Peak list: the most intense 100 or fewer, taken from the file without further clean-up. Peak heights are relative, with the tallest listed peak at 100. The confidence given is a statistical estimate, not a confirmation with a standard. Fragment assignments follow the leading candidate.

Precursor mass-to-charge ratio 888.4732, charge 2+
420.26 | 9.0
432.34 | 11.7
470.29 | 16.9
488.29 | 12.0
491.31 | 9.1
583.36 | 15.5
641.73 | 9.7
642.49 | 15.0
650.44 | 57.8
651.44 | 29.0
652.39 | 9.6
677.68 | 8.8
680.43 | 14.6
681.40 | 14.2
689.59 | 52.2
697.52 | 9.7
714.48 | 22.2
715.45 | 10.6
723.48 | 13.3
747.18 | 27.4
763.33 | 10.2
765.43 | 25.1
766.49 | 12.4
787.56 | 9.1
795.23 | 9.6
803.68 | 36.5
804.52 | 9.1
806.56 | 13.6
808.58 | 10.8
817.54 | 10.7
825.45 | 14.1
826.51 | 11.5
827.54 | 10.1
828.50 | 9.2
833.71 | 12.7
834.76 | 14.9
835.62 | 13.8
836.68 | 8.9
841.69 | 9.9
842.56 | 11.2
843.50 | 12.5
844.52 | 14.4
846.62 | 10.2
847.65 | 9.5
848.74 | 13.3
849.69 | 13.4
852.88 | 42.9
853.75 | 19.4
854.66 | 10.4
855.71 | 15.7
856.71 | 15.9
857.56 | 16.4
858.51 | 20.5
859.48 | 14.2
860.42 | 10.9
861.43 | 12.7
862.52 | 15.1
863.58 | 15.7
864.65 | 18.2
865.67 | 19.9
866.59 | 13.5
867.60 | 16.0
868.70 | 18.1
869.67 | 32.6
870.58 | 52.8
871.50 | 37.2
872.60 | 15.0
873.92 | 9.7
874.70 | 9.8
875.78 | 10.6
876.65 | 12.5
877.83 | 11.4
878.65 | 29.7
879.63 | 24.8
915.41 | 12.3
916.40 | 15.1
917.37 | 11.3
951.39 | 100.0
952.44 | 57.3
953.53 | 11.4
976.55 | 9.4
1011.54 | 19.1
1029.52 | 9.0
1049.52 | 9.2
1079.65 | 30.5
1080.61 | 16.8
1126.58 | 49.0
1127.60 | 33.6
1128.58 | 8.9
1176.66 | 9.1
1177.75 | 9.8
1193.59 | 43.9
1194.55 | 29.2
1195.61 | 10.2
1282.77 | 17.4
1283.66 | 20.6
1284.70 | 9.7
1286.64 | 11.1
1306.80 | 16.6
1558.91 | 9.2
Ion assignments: y9 = 951.39, y6 = 650.44, y9 isotope = 952.44, y13 2+ = 689.59, b11 = 1126.58, y11 = 1193.59, y16 2+ = 852.88, y15 2+ = 803.68, b11 isotope = 1127.60, y10 = 1079.65, y11 isotope = 1194.55, y6 isotope = 651.44, y7 = 765.43, b10 = 1011.54, b5 = 470.29, y10 isotope = 1080.61, y12 = 1306.80, b6 = 583.36, b7-NH3 or y13-H2O 2+ = 680.43, b8 = 825.45, y7 isotope = 766.49, y4 = 432.34, b7 = 697.52, b15 = 1558.91
Putative IDs:
* AVLDALNKGEDFATLAK (firm, 99%)
Chemical formula: C79H130N20O26; Monoisotopic mass: 1774.9465 Da; Mass error: -8.3 ppm; Matched intensity: 41%; Bonds covered: 11 of 16; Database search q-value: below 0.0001; Measured neutral mass: 1774.932 Da; Order not fixed by the main ion series: L3-D4, G9-E10, F12-A13, T14-L15, A16-K17

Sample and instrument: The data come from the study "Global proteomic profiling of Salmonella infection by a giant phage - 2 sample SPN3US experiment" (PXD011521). Peptides were generated by digestion with trypsin. Instrument: LTQ Orbitrap Velos. Fragments were measured at unit resolution, so match them within 0.5 m/z.